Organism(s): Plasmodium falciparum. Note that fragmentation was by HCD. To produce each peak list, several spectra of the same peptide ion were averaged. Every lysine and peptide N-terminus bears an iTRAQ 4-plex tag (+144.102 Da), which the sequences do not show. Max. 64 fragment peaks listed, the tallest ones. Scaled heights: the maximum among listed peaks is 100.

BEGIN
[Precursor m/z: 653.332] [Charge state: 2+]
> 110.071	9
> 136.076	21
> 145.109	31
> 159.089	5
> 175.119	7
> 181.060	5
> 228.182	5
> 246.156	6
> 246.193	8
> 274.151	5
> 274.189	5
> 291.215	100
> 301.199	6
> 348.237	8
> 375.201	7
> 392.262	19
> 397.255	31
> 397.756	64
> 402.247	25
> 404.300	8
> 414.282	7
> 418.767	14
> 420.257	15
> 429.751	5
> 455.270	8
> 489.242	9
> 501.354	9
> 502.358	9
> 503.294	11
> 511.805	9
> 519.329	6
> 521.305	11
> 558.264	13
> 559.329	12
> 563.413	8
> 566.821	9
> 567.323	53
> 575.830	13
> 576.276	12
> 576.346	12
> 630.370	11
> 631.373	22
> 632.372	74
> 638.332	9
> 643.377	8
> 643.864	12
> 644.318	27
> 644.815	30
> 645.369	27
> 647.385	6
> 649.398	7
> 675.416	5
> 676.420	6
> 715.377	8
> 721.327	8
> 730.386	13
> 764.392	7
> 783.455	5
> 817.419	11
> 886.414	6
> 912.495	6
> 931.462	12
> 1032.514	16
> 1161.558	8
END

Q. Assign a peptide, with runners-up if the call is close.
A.
1. ETNSYFEK 99%

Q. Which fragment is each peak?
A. 136.076 -> Imm-Y, 145.109 -> cleaved tag, 246.156 -> a1, 274.151 -> b1, 274.189 -> y1-NH3, 291.215 -> y1, 375.201 -> b2, 402.247 -> y2-H2O, 420.257 -> y2, 489.242 -> b3, 558.264 -> b4-H2O, 567.323 -> y3, 576.276 -> b4, 644.318 -> prec-H2O++, 644.815 -> prec-NH3++, 721.327 -> b5-H2O, 730.386 -> y4, 817.419 -> y5, 886.414 -> b6, 931.462 -> y6, 1032.514 -> y7

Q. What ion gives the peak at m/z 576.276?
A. m/z 576.276 is b4: the first 4 residues (ETNS), charge 1+.

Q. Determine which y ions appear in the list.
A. y1, y2, y3, y4, y5, y6 and y7.

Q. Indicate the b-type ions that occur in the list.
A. b1, b2, b3, b4 and b6.